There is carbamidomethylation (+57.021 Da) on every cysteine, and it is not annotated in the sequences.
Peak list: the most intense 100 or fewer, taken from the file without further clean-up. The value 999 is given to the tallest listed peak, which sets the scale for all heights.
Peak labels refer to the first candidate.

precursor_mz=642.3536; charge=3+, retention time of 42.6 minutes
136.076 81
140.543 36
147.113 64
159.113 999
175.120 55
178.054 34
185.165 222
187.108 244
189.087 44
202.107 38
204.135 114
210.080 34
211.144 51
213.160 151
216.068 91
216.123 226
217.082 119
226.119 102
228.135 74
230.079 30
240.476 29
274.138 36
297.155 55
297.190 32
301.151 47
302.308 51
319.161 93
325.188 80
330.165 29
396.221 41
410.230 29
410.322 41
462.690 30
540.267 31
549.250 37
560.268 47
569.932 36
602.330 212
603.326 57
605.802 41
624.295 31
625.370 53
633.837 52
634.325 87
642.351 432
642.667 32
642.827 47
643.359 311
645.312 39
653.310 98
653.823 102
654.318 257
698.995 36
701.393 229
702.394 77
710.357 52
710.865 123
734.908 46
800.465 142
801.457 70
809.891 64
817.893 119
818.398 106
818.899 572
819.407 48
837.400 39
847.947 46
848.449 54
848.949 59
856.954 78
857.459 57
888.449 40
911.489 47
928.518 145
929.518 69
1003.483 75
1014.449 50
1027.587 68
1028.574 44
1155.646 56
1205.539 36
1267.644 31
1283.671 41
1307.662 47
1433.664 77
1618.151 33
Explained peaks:
| m/z | ion |
|---|---|
| 175.120 | y1+ |
| 602.330 | y5+ |
| 701.393 | y6+ |
| 800.465 | y7+ |
| 928.518 | y8+ |
| 1027.587 | y9+ |
| 1155.646 | y10+ |
| 734.908 | y13++ |
| 856.954 | y15++ |
| 213.160 | b2+ |
| 911.489 | y8-NH3+ |
| 633.837 | y11-NH3++ |
| 847.947 | y15-H2O++ |
| 848.449 | y15-NH3++ |
| 185.165 | a2+ |
| 642.351 | parent+++ |
| 301.151 | int DGK |
| 702.394 | y6+ isotope |
| 848.949 | y15-NH3++ isotope |
| 857.459 | y15++ isotope |
| 929.518 | y8+ isotope |
Sequence: VLEDGKQQVQVVGLQER [near certain, 99%]
PTMs: none; Molecular formula: C82H141N25O28; Calculated monoisotopic mass: 1924.0378 Da; Error: +0.6 ppm; Bond coverage: 9 of 16; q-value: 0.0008; Source protein: Kinesin-like protein KIF2A (Kif2a, P28740); Neutral mass: 1924.039 Da

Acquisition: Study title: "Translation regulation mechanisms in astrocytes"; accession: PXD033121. Organism(s): Mus musculus. Enzymatic digestion was performed using trypsin. Peptides were fragmented with HCD and the spectra were recorded on Q Exactive HF.